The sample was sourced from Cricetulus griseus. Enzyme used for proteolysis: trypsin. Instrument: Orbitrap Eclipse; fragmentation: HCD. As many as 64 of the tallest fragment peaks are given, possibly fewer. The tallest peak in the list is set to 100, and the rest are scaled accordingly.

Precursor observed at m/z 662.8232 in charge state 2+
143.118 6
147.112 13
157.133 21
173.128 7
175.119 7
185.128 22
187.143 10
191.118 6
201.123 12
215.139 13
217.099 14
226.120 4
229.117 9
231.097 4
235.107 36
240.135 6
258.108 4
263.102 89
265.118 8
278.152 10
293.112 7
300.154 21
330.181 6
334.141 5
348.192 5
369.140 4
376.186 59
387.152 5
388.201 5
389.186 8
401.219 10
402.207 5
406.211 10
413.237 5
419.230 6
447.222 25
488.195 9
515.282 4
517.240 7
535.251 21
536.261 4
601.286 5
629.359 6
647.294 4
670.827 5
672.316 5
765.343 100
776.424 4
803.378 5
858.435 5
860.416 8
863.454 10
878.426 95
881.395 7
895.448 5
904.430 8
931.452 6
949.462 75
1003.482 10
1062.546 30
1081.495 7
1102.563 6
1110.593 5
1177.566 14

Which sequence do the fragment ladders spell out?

A neutral mass of 1323.632 Da follows from the precursor at m/z 662.8232 with charge 2+.

With water plus a proton (19.018) as the starting point, the y ladder from the C-terminus reads:
y1 147.112: +128.094 = K
y2 278.152: +131.040 = M
y3 406.211: +128.059 = Q
y4 535.251: +129.040 = E
y6 765.343: +230.092 = a gap (could be E + T, or M + V, in either order)
y7 878.426: +113.083 = L/I
y8 949.462: +71.036 = A
y9 1062.546: +113.084 = L/I
y10 1177.566: +115.020 = D
Gap from the last y ion to MH+: 147.07 = F

b series, N-terminal end first, starting from the mass of a proton (1.007):
b2 263.102: +262.095 = a gap (could be D + F, or M + M, in either order)
b3 376.186: +113.084 = L/I
b4 447.222: +71.036 = A

Partial sequence: FDLAL[gap 230.092]EQMK. Mass does not tell L from I, so L stands for either.

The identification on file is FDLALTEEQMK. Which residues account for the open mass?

- TE: calculated 230.090, observed 230.092
Total: 1323.638 Da calculated, 1323.632 Da from the precursor.

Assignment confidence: 0.99
Labelled peaks: 147.112 y1 | 278.152 y2 | 406.211 y3 | 535.251 y4 | 765.343 y6 | 878.426 y7 | 949.462 y8 | 1062.546 y9 | 1177.566 y10 | 263.102 b2 | 376.186 b3 | 447.222 b4 | 388.201 y3-H2O | 389.186 y3-NH3 | 517.240 y4-H2O | 860.416 y7-H2O | 931.452 y8-H2O | 235.107 a2 | 348.192 a3 | 419.230 a4 | 157.133 internal LA-CO | 185.128 internal LA | 187.143 internal LT-CO | 201.123 internal DL-CO | 215.139 internal LT | 229.117 internal DL | 231.097 internal TE | 258.108 internal EQ | 300.154 internal DLA | 369.140 internal EEQ-H2O | 387.152 internal EEQ | 413.237 internal DLAL | 488.195 internal TEEQ